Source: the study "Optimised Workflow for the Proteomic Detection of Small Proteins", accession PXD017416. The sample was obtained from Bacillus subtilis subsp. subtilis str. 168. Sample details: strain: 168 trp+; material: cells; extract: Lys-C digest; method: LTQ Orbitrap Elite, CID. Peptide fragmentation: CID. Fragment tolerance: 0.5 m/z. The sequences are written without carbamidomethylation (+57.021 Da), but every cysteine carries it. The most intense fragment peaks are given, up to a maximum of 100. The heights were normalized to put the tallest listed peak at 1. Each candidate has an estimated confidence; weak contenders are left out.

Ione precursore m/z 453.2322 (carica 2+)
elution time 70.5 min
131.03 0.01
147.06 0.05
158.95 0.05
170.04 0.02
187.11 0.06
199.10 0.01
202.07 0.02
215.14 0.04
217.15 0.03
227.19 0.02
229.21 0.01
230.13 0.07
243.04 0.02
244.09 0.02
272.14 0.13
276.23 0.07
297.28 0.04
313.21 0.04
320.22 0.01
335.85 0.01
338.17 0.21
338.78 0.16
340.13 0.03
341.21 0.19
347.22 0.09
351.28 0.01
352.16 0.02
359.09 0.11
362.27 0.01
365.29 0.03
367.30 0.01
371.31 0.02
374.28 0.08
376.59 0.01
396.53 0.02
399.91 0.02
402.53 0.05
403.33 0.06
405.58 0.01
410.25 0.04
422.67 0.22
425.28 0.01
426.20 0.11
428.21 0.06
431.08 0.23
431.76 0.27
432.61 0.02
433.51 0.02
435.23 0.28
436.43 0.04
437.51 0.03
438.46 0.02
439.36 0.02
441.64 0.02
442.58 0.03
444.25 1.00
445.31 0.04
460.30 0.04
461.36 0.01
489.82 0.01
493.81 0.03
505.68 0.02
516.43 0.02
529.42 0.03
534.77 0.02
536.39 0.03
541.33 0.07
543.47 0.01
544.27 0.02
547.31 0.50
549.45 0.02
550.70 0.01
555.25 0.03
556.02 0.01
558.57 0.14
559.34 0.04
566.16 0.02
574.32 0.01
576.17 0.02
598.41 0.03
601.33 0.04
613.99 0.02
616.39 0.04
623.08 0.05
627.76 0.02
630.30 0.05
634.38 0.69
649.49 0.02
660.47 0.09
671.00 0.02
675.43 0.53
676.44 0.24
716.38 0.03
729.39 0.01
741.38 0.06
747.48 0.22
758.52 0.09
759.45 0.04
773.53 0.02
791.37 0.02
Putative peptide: [Carbamyl]-DLSSLAEK
Match confidence: 85%
Other contenders: anything else [15%]
Formula: C37H64N10O16; Intensity explained: 45%; Cleavages seen: 7 of 7; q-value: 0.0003; Protein: Purine nucleoside phosphorylase 1 (punA, P46354); Protein positions: 161-168; Protein's organism: Bacillus subtilis; Order not shown by the fragments: none
Annotation: 147.06 = y1 +K | 276.23 = y2 +E | 347.22 = y3 +A | 460.30 = y4 +L | 547.31 = y5 +S | 634.38 = y6 +S | 747.48 = y7 +L | 374.28 = y7^2+ | 272.14 = b2 +[Carbamyl]-DL | 359.09 = b3 +S | 559.34 = b5 +SL | 630.30 = b6 +A | 529.42 = y5-H2O | 616.39 = y6-H2O | 341.21 = b3-H2O | 428.21 = b4-H2O | 541.33 = b5-H2O | 741.38 = b7-H2O | 444.25 = parent-H2O^2+ | 461.36 = y4 13C